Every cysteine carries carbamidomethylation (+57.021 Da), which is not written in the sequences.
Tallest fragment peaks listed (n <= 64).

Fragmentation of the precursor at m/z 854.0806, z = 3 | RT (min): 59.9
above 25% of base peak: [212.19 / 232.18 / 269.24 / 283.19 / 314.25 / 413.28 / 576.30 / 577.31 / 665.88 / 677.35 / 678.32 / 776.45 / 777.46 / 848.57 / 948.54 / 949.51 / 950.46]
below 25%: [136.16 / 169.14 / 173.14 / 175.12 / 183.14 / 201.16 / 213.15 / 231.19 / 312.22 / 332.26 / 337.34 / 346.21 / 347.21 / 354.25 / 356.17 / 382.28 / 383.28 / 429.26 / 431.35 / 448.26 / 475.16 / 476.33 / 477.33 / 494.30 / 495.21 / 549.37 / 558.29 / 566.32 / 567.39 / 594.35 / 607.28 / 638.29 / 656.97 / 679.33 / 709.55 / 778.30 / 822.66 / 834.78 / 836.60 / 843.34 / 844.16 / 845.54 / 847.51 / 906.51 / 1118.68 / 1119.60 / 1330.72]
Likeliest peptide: VTETYPANPNGSPNGITAVTTENGR
Confidence: 99%
PTMs: none
Calculated monoisotopic mass: 2559.2201 Da
Precursor error: -0.1 ppm
Cleavages seen: 12 of 24
Neutral mass: 2559.220 Da
Stretches of unproven order: V1-T2, E3-T4, P6-N14, G15-I16, T21-E22
Identified fragments: 136.16 is immonium Y, 173.14 is a2, 175.12 is y1, 183.14 is b2-H2O, 201.16 is b2, 232.18 is y2, 312.22 is b3-H2O, 346.21 is y3, 413.28 is b4-H2O, 431.35 is b4, 475.16 is y4 or y9(2+), 558.29 is y5-H2O, 566.32 is a5, 576.30 is y5, 577.31 is y5 iso1, 594.35 is b5, 607.28 is b12-H2O(2+), 677.35 is y6, 776.45 is y7, 847.51 is y8, 948.54 is y9, 1118.68 is y11

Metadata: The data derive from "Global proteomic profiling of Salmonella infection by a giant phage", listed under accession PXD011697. The sample originates from Salmonella phage SPN3US. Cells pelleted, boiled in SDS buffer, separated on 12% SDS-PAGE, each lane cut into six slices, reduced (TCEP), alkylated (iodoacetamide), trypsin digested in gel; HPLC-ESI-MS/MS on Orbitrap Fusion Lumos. Sample conditions: material: cells; medium: M9CA medium with glucose. Protease used: trypsin. The instrument used was Orbitrap Fusion Lumos. MS2 resolution: low (0.5 m/z tolerance).